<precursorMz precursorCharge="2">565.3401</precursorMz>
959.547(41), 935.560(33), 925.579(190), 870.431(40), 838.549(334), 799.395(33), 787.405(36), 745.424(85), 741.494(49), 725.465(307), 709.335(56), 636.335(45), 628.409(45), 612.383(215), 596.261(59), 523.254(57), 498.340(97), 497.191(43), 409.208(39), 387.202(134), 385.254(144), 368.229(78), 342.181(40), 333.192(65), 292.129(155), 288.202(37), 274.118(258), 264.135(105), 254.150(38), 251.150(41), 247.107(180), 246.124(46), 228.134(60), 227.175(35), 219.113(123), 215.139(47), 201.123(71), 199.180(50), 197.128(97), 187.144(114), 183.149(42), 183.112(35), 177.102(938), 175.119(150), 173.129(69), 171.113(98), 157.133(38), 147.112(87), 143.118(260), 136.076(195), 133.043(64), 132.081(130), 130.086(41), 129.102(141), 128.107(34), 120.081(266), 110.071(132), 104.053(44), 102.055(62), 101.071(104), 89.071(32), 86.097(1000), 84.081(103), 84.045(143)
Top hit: (+57.02)-FSLLNLPLR 0.80 or another sequence or form 0.20
Observed mass: 1128.666 Da
Fragment annotation: [(86.097, "immonium L/I"), (177.102, "a1"), (838.549, "y7"), (725.465, "y6"), (120.081, "immonium F"), (274.118, "b2-H2O"), (612.383, "y5"), (925.579, "y8"), (292.129, "b2"), (175.119, "y1"), (385.254, "y3"), (387.202, "b3-H2O"), (264.135, "a2"), (498.340, "y4"), (745.424, "b6"), (368.229, "y3-NH3"), (201.123, "internal-SL"), (173.129, "internal-SL-CO"), (228.134, "internal-LN"), (199.180, "internal-LL-CO"), (288.202, "y2"), (183.112, "internal-SL-H2O"), (227.175, "internal-LL")]

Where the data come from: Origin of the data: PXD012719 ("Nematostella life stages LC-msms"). Biological source: Nematostella vectensis. Cleavage enzyme: trypsin. Setup: Q Exactive, HCD.